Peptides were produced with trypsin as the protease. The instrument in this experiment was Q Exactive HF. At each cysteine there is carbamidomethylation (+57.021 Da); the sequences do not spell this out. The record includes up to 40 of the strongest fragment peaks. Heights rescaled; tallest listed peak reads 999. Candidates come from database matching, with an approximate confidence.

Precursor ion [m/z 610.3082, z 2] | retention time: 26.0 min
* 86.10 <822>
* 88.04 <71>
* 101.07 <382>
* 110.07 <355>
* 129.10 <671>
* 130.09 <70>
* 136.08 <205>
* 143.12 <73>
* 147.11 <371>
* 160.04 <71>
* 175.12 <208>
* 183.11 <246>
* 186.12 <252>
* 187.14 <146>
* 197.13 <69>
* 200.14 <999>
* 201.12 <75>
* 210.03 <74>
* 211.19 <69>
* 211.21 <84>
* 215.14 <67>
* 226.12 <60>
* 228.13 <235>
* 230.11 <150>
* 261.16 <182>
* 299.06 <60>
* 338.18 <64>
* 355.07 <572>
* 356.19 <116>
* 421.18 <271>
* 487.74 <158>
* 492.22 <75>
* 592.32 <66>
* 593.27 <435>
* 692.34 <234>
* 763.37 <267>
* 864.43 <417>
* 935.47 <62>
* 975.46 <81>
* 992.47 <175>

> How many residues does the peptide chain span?
11 amino acid residues.

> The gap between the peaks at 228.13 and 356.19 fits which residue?
gap=128.06; residue=glutamine (Q); residue mass=128.06

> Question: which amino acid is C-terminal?
Residue: lysine (K).

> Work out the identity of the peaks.
147.11,y1
261.16,y2
421.18,y3
492.22,y4
593.27,y5
692.34,y6
763.37,y7
864.43,y8
992.47,y9
228.13,b2
356.19,b3
129.10,y1-H2O
130.09,y1-NH3
975.46,y9-NH3
487.74,y9-H2O 2+
338.18,b3-H2O
200.14,a2
183.11,int. VT-H2O
201.12,int. VT
230.11,int. QT
86.10,imm(L/I)
101.07,imm(Q)

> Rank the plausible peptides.
NLQTAVTACNK (secure, 99%)